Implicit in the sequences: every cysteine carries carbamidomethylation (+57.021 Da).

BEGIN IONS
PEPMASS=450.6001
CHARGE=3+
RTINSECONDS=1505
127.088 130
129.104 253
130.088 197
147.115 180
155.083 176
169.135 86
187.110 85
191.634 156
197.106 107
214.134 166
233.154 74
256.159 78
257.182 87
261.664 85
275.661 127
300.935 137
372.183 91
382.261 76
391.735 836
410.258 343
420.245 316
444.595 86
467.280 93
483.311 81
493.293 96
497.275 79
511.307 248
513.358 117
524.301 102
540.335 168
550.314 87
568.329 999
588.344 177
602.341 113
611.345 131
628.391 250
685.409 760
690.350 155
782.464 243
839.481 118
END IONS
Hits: {"GRPVTGPGN(deam)RPLK": "high"}
Monoisotopic mass: 1348.7575 Da | Cleavages seen: 9 of 12 | Neutral mass: 1348.778 Da | Order not fixed by the main ion series: G1-R2, P3-V4, P11-L12
Identified fragments:
ion	m/z
y1	147.115
y4	513.358
y4++	257.182
y5	628.391
y6	685.409
y7	782.464
y7++	391.735
y8	839.481
y8++	420.245
b2	214.134
b4	410.258
b5	511.307
b5++	256.159
b6	568.329
b10++	497.275
b12++	602.341
y1-H2O	129.104
y1-NH3	130.088
b2-NH3	197.106
b5-H2O	493.293
b6-H2O	550.314
b6-H2O++	275.661
a4	382.261
a5	483.311
a6	540.335
parent-H2O+++	444.595
internal-GP-CO	127.088
internal-GP	155.083

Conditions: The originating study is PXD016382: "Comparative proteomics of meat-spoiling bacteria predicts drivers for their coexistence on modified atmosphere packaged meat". Sample details: material: bacterial cells; medium: meat simulation medium; time: exponential growth phase. Digest: trypsin. Note that the data were acquired on Q Exactive HF-X with HCD fragmentation.